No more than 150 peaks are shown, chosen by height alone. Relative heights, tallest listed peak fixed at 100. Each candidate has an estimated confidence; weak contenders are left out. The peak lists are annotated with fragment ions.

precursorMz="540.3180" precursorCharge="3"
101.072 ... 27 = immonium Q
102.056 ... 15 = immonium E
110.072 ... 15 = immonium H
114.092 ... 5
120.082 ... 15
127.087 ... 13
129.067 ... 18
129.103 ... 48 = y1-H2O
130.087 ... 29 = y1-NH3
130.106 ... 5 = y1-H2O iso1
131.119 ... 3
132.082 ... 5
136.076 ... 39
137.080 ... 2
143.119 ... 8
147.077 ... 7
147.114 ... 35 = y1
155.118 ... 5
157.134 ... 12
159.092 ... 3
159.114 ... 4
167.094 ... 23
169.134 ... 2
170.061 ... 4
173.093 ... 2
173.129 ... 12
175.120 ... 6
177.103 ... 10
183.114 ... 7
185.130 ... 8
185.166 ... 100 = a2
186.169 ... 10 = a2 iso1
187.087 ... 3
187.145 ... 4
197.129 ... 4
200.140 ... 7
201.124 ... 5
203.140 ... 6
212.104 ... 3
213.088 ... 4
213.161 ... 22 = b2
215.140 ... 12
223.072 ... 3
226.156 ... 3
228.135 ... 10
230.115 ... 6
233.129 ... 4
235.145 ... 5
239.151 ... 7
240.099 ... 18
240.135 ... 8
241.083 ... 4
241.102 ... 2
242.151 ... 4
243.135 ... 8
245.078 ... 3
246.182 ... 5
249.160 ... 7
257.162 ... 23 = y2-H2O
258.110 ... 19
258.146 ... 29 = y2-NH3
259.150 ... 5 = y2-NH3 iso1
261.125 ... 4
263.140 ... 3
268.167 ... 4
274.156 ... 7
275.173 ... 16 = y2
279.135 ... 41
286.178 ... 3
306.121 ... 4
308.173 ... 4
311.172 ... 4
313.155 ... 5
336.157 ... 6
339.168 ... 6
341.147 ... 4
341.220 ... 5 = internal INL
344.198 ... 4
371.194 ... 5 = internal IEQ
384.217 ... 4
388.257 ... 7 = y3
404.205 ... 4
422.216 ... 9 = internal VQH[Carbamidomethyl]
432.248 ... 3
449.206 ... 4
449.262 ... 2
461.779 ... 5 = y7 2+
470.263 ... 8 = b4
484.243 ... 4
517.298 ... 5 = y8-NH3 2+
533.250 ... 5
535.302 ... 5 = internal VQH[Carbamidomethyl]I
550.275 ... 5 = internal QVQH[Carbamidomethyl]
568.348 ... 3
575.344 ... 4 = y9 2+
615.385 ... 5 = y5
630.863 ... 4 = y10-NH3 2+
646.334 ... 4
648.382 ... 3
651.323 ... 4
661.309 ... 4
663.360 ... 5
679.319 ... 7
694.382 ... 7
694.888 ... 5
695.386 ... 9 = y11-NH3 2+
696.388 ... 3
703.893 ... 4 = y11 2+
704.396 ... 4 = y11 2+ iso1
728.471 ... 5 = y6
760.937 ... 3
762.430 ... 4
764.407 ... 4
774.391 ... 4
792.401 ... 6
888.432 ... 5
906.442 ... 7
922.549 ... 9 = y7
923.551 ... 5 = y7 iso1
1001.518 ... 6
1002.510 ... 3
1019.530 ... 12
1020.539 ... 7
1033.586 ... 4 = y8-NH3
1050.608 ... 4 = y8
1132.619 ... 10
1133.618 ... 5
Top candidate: VIEQVQH[Carbamidomethyl]INLLQK
Probability correct: 0.90
Chemical formula: C72H123N21O21
Calculated mass: 1617.9202 Da
Bonds covered: 9 of 12
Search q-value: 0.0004
Source protein: Fibrinogen alpha chain (FGA, A0A3Q2HTG2)
Observed mass: 1617.932 Da
Residues whose order the peaks leave open: V1-I2, E3-Q4, N9-L10

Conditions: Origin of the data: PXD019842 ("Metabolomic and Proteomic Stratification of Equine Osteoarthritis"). Sample species: Equus caballus. The sample: material: synovial fluid; extract: ProteoMiner depleted. Proteins were proteolysed with trypsin. The measurements were made on Q Exactive.